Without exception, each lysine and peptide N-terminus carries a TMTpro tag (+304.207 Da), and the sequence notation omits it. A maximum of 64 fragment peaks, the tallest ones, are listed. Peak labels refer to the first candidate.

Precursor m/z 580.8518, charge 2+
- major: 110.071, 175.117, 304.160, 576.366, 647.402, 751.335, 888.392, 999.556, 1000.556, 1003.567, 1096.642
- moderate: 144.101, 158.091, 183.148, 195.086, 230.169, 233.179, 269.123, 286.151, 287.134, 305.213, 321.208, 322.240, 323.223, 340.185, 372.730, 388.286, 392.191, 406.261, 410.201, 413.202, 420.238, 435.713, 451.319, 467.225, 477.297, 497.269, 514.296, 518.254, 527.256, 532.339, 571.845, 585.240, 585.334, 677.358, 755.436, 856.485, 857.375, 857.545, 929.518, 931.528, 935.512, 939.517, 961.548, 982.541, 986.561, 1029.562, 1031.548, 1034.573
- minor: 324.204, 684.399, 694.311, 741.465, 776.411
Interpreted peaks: 158.091 = y1-NH3, 175.117 = y1, 286.151 = y2-H2O, 287.134 = y2-NH3, 304.160 = y2, 305.213 = tag ion, 340.185 = internal PIE, 406.261 = b1, 477.297 = b2, 497.269 = y4-NH3, 514.296 = y4, 571.845 = parent-H2O++, 576.366 = b3, 585.334 = y5, 647.402 = b4, 684.399 = y6, 755.436 = y7, 857.545 = b6
Sequences that fit:
1. TAVAPIER - 99%
Modified residues: only the fixed ones
Molecular formula: C45[13C]7H90N12[15N]2O15
Theoretical neutral mass: 1159.6886 Da
Matched intensity: 30%
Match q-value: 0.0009
Order not shown by the fragments: P5-I6

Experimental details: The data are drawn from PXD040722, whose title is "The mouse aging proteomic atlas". Organism(s): Mus musculus. Conditions of this sample: strain: C57BL/6J; genotype: wild type; mixed in run: ages 6, 15, 24 and 30 months. Digestion: trypsin. The mass spectrometer was Orbitrap Fusion Lumos.